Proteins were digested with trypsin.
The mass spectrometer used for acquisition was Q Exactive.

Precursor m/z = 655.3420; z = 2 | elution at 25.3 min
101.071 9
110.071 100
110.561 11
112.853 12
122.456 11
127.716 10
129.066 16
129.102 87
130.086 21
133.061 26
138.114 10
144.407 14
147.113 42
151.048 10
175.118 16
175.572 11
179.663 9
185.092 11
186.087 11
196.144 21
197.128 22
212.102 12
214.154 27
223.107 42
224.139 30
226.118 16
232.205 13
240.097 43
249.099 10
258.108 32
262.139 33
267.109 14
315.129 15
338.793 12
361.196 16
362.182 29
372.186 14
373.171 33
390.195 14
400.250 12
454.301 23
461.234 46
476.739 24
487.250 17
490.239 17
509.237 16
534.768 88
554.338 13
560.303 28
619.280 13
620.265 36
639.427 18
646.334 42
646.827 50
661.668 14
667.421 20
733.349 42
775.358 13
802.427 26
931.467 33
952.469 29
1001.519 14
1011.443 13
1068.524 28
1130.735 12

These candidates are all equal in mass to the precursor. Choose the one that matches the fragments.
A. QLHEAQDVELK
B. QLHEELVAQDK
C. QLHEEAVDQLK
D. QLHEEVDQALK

It is B, QLHEELVAQDK.

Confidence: 99%
Fragment matches: 110.07 is immonium H | 534.77 is y9++ | 129.10 is y1-H2O | 646.83 is precursor-NH3++ | 461.23 is y4 | 147.11 is y1 | 733.35 is b6-NH3 | 646.33 is precursor-H2O++ | 620.27 is b5-NH3 | 373.17 is y3-NH3 | 262.14 is y2 | 931.47 is y8 | 224.14 is b2-H2O | 362.18 is b3-NH3 | 1068.52 is y9 | 560.30 is y5 | 214.15 is a2 | 802.43 is y7 | 130.09 is y1-NH3 | 490.24 is b4-H2O | 361.20 is b3-H2O | 509.24 is internal LHEE | 315.13 is internal AQD | 390.20 is y3 | 267.11 is internal HE | 372.19 is y3-H2O | 619.28 is b5-H2O | 249.10 is internal HE-H2O | 101.07 is a1